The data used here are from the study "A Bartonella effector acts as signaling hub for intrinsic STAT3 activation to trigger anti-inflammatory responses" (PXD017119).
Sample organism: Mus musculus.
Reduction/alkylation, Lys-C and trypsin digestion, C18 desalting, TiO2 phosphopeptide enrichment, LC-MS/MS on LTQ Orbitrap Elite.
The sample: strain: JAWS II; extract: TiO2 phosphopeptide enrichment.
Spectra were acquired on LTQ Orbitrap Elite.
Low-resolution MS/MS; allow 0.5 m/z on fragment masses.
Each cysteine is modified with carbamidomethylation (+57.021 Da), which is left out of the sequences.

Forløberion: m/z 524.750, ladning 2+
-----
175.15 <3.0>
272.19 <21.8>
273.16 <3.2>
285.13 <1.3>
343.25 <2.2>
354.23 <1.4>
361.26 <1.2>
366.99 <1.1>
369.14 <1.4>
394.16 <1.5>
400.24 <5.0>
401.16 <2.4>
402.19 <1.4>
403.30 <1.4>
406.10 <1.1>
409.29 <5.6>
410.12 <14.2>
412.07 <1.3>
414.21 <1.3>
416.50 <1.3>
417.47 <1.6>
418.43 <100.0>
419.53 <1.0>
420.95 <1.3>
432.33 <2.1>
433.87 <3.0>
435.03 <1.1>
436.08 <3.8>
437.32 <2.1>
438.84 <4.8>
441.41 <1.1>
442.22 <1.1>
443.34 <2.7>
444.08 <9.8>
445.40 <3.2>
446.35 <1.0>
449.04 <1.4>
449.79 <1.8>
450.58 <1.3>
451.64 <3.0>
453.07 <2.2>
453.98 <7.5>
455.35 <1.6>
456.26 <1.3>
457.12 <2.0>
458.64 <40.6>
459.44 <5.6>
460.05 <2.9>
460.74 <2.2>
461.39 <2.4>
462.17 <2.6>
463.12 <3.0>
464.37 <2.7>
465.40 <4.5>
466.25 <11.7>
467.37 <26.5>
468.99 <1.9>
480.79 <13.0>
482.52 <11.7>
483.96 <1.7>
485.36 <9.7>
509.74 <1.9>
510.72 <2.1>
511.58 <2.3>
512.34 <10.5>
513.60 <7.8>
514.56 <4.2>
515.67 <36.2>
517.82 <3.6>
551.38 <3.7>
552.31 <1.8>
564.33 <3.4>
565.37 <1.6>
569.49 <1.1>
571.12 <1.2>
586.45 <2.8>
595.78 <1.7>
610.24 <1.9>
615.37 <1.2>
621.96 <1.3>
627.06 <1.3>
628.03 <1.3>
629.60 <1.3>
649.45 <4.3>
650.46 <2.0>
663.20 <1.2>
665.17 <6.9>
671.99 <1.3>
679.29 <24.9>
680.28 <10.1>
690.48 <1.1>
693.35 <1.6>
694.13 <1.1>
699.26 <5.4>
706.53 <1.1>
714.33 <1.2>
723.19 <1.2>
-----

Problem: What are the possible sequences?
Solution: DQRPLS[+79.9663]PR
Certainty: high

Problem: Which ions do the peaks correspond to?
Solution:
ion	m/z
y1+	175.15
y2+	272.19
b3+	400.24
y7-H3PO4++	418.43
y7++	467.37
p-H2O++	515.67
y5-H3PO4+	551.38
y5-H3PO4+ isotope	552.31
y5+	649.45
y5+ isotope	650.46
b6-H3PO4+	679.29
b6-H3PO4+ isotope	680.28

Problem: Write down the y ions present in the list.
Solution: y1, y2, y5 and y7.

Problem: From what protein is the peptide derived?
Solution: Serine protease FAM111A (Fam111a, Q9D2L9), residues 54 to 61.